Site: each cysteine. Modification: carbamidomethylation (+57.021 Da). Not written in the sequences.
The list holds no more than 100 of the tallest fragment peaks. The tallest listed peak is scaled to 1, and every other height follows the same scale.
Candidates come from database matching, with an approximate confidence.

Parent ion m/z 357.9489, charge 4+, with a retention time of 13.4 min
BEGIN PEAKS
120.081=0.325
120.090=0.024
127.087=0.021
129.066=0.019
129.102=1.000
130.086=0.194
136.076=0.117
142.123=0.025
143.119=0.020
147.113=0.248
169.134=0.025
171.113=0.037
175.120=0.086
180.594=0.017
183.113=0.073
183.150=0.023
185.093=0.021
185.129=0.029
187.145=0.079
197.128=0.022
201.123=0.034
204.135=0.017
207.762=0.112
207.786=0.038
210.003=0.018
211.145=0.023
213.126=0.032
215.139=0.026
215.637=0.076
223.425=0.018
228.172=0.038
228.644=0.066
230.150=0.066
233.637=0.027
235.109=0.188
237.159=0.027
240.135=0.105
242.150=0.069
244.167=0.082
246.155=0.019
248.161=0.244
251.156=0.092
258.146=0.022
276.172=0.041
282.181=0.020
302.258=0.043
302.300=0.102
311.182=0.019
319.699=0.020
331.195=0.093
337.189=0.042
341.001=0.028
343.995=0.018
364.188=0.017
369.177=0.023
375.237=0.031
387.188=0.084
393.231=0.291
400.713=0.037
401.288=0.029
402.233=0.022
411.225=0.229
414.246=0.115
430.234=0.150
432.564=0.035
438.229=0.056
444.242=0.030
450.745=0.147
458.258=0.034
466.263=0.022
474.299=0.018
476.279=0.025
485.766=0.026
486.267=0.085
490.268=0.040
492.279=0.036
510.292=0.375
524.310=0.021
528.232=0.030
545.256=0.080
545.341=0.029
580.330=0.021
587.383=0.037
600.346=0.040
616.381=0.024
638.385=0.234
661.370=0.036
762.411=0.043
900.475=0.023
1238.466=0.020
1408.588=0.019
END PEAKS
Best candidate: VKETADFKVYTK
How sure: very high
Modifications: none
Chemical formula: C66H105N15O20
Mass error: +0.3 ppm
Backbone bonds with an ion: 9 of 11
Order taken from the database: V1-K2, E3-T4
Peak assignments: y1-H2O at 129.102 | y4 at 510.292 | Imm-F at 120.081 | y6^2 at 393.231 | y1 at 147.113 | y2 at 248.161 | y5 at 638.385 | y3 at 411.225 | y1-NH3 at 130.086 | y7^2 at 450.745 | Imm-Y at 136.076 | internal KE-H2O at 240.135 | y8^2 at 486.267 | b7-H2O^2 at 387.188 | y2-H2O at 230.150 | internal FK at 276.172 | internal DFKV at 490.268 | b2 at 228.172 | y4-H2O at 492.279 | b4 at 458.258 | internal FKV at 375.237 | b2-NH3 at 211.145 | y7 at 900.475 | internal KE at 258.146 | y5^2 at 319.699 | y5-NH3^2 at 311.182 | internal VYT at 364.188

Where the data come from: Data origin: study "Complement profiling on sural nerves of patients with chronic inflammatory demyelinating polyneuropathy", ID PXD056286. Origin (species): Homo sapiens. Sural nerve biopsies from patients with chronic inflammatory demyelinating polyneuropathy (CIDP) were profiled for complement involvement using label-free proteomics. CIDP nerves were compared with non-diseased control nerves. Conditions of this sample: material: sural nerve. The protein sample was treated with trypsin for digestion. Acquisition: HCD on Q Exactive HF.